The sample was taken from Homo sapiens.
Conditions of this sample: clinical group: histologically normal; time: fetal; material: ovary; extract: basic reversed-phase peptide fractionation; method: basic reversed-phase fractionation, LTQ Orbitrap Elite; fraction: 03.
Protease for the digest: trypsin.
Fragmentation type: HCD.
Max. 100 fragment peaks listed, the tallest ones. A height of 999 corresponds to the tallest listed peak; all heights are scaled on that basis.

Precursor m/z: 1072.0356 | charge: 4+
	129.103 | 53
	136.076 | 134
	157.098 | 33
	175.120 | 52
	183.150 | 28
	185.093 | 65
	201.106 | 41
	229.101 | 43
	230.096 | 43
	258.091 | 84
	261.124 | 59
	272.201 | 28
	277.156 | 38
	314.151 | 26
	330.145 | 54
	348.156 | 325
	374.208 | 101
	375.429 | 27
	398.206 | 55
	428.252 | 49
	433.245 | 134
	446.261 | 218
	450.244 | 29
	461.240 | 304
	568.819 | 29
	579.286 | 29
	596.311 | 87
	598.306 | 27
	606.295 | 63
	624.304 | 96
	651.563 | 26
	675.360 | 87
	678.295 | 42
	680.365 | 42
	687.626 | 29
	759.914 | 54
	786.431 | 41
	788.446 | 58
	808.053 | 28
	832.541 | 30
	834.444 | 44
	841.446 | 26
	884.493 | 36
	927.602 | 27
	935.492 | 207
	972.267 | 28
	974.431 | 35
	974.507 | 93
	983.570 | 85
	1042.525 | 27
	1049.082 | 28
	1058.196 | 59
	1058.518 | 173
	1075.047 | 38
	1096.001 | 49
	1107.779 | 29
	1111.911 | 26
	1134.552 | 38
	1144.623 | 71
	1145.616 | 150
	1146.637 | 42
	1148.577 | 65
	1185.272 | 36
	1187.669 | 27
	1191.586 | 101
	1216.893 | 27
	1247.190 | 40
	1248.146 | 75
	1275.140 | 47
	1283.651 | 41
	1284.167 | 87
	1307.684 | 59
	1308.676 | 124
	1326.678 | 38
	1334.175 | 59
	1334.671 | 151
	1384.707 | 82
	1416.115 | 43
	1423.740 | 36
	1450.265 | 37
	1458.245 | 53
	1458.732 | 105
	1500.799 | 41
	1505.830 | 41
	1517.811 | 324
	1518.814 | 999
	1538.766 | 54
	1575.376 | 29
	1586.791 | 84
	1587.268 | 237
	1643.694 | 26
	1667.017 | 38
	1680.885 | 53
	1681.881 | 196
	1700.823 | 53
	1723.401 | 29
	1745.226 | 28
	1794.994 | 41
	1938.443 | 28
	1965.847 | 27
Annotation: {"136.08": "Imm-Y", "175.12": "y1", "374.21": "y3", "398.21": "b5-H2O", "884.49": "b10", "935.49": "y16^2", "983.57": "y9", "1058.20": "y27^3", "1191.59": "y20^2", "1248.15": "y21^2", "1275.14": "y22-NH3^2", "1283.65": "y22^2", "1334.18": "y23^2", "1334.67": "y23^2 13C", "1384.71": "y24^2", "1458.25": "y25^2", "1586.79": "y27^2", "1700.82": "y29^2"}
Best match: AVSTGVQAGIPMPC[Carbamidomethyl]FTTALSFYDGYRHEMLPASLIQAQR isolated at M+1
Estimated confidence: strong, 90%
Organism: Homo sapiens